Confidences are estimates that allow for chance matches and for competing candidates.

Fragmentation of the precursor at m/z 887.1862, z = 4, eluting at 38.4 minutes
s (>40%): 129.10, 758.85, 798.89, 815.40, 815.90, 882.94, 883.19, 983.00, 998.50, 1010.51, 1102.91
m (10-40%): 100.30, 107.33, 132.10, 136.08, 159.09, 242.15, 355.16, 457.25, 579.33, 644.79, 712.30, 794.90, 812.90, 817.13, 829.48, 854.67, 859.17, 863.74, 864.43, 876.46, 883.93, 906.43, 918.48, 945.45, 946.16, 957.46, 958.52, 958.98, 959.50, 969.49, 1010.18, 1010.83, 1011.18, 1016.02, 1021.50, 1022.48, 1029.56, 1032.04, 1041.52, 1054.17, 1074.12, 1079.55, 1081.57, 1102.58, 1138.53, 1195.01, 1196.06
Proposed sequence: (pyro)-QTAAYGHFGRTDLDLPWEMTDKAEALKEQAGL 90%
Modifications: cyclisation to pyroglutamate on the N-terminus
Molecular formula: C157H237N41O51S
Precursor mass error: +6.3 ppm
Cleavages seen: 11 of 31
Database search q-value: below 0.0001
From protein: S-adenosylmethionine synthase (metK, A0A8S0X6W3)
Measured neutral mass: 3544.716 Da
Fragment matches: y1+ (132.10) | imm(Y) (136.08) | imm(W) (159.09) | y3-H2O+ (242.15) | b4+ (355.16) | y11++ (579.33) | b12++ (644.79) | b7+ (712.30) | b14++ (758.85) | b15++ (815.40) | b15++ iso1 (815.90) | y8+ (829.48) | precursor-NH3++++ (882.94) | precursor-NH3++++ iso1 (883.19) | b24+++ (906.43) | y25+++ (945.45) | y9+ (958.52) | y17++ (958.98) | y27+++ (1010.18) | y27+++ iso1 (1010.51) | y10+ (1029.56) | b21++ (1195.01)

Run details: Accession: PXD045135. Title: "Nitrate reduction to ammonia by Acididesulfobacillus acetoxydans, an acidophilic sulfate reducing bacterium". The sample was prepared from Acididesulfobacillus acetoxydans. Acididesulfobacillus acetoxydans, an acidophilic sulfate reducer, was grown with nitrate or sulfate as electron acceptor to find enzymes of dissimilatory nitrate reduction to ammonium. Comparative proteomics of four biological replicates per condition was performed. Conditions of this sample: strain: DSM 29876; material: cells; medium: anoxic basal medium with glycerol and yeast extract; time: mid-exponential phase; treatment: nitrate as electron acceptor (20 mM nitrate). The peptides come from proteins digested with trypsin. Recorded with HCD fragmentation (instrument: Orbitrap Exploris 480).